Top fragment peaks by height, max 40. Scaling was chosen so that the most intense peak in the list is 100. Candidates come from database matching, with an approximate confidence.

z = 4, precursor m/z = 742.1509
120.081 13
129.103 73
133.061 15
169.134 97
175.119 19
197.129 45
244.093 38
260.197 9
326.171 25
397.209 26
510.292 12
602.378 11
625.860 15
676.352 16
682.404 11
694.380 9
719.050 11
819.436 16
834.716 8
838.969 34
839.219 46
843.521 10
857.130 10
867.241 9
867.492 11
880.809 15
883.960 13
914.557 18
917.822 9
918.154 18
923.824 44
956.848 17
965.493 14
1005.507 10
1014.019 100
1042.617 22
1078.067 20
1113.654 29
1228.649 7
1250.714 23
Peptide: PVEALTTVKPYC[Carbamidomethyl]NEIHAQAQLWLKR
Confidence: very high
Other candidates: n/a
Mods: carbamidomethylation on C12
Elemental formula: C134H213N37O37S
Theoretical neutral mass: 2964.5644 Da
Precursor mass error: +3.4 ppm
Share of listed intensity explained: 74%
Bonds covered: 17 of 24
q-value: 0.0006
Fragment annotation:
169.134	a2
175.119	y1
197.129	b2
244.093	internal-NE
326.171	b3
397.209	b4
510.292	b5
602.378	y4
625.860	y10^2+
676.352	y16^3+
682.404	y11^2+
694.380	b7-H2O
719.050	y17^3+
819.436	y20^3+
843.521	y6
857.130	y21^3+
880.809	y22^3+
883.960	y14^2+
914.557	y7
923.824	y23^3+
956.848	y24^3+
965.493	y15^2+
1005.507	y16-NH3^2+
1014.019	y16^2+
1042.617	y8
1078.067	y17^2+
1113.654	y9
1228.649	y20^2+
1250.714	y10

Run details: Proteins were cut into peptides with Asp-N. Instrument and fragmentation method: Orbitrap Exploris 480, HCD.